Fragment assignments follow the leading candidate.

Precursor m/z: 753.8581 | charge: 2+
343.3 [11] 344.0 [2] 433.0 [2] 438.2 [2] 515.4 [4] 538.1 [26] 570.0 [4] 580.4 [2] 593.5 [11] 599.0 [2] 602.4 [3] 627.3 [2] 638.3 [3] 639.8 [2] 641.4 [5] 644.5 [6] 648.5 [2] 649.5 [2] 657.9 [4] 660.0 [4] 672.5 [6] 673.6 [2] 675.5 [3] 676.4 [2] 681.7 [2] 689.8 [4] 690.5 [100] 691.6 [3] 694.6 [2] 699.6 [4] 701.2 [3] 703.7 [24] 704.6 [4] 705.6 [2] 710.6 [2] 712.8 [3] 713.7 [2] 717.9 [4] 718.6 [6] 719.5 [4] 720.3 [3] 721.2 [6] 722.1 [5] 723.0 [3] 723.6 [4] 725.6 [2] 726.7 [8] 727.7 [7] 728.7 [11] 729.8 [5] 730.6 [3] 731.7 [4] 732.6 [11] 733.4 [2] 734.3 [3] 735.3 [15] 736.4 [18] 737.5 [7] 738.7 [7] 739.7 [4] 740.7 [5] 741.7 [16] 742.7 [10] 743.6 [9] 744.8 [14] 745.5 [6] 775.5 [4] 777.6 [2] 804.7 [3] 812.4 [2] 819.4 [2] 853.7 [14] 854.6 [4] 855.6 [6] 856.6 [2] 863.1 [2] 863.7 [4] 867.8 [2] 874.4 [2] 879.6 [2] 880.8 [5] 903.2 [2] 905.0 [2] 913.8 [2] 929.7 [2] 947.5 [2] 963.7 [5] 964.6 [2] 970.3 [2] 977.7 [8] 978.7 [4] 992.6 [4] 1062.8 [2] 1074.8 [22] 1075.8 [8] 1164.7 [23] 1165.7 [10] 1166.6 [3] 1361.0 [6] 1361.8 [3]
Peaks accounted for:
  343.3 y(3)
  515.4 y(5)
  538.1 y(10)^2
  593.5 y(11)-H2O^2
  644.5 y(6)
  703.7 y(13)^2
  725.6 y(7)-H2O
  726.7 y(7)-NH3
  736.4 a(7)
  880.8 y(8)
  977.7 y(9)
  978.7 y(9) 13C
  992.6 b(9)
  1074.8 y(10)
  1075.8 y(10) 13C
  1164.7 b(11)
  1165.7 b(11) 13C
  1361.0 b(13)
  1361.8 b(13) 13C
Peptide: TSDEPPHVEGDPVK (confidence 99%)
Mass error: +1.2 ppm
Cleavages seen: 8 of 13

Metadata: Sample origin: Selaginella moellendorffii. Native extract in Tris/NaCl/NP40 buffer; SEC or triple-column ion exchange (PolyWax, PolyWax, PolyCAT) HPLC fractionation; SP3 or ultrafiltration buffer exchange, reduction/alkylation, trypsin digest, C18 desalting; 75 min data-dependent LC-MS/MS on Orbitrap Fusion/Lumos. Recorded for this sample: run type: fraction series; material: green tissue; extract: native protein extract, size exclusion chromatography; fraction: SEC fraction 26. Proteins were digested with trypsin. MS instrument: Orbitrap Fusion Lumos. Fragment m/z values are accurate only to about 0.5.